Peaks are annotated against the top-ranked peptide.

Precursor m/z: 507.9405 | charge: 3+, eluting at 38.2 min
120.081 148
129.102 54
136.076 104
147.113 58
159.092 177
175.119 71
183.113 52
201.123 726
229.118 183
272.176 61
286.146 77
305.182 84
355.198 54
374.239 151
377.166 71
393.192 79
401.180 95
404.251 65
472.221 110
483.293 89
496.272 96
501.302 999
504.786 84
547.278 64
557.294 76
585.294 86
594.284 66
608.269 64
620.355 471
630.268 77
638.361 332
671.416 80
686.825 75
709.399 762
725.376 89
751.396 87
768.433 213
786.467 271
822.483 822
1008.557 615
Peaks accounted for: 147.113 [y1] | 305.182 [y3] | 404.251 [y4] | 501.302 [y5] | 638.361 [y6] | 709.399 [y7] | 822.483 [y8] | 1008.557 [y9] | 504.786 [y9^2] | 229.118 [b2] | 129.102 [y1-18] | 483.293 [y5-18] | 620.355 [y6-18] | 496.272 [y9-17^2] | 201.123 [a2] | 355.198 [int PVGT] | 401.180 [int DVW] | 472.221 [int ADVW] | 159.092 [W immonium]
Rank 1: DLADVWLAHPVGTK [very strong, 99%]
PTMs: none; Molecular formula: C70H108N18O20; Calculated mass: 1520.7987 Da; Matched intensity: 74%; Cleavages seen: 9 of 13; Stretches of unproven order: D1-L2, A3-V5, G12-T13

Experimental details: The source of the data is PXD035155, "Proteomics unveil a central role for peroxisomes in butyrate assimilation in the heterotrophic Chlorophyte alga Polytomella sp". This sample is of Polytomella sp. SAG 198.80 origin. Conditions of this sample: strain: SAG 198.80; material: cells; medium: HBP medium with butyrate (1 gC/L); time: exponential growth phase. Cleavage enzyme: trypsin. Acquisition instrument: Q Exactive HF.